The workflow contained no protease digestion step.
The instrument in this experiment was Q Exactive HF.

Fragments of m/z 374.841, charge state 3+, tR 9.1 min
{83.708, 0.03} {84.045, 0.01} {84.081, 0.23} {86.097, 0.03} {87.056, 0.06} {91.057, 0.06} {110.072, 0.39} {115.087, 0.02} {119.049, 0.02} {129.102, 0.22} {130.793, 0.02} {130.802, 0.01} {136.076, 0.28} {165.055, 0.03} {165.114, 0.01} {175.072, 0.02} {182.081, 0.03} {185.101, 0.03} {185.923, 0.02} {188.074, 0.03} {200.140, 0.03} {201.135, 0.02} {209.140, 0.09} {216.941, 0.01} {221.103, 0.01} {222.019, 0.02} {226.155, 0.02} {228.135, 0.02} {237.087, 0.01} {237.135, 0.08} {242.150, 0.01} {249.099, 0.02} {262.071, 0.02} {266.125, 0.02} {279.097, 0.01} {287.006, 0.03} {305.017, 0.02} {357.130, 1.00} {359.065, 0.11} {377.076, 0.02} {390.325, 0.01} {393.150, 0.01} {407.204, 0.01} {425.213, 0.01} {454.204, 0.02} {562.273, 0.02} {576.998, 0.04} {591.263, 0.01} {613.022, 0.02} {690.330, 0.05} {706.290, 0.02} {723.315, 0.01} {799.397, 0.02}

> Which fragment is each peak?
y1 +Y (182.081) | b2 +HV (237.135) | b4 +ST (425.213) | b5 +H (562.273) | b6 +Q (690.330) | y2-17 (279.097) | b4-18 (407.204) | a2 (209.140) | int. STHQ (454.204) | immonium Q-17 (84.045) | immonium N (87.056) | immonium H (110.072) | immonium Y (136.076)

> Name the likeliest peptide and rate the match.
HVSTHQHNY (near certain, 99%)

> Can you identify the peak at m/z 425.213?
m/z 425.213 is labelled b4, which refers to the first 4 residues (HVST), charge 1+.

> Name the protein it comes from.
Myc proto-oncogene protein (MYC, P01106), residues 316 to 324.

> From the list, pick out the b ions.
b2, b4, b5 and b6.

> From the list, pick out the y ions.
y1.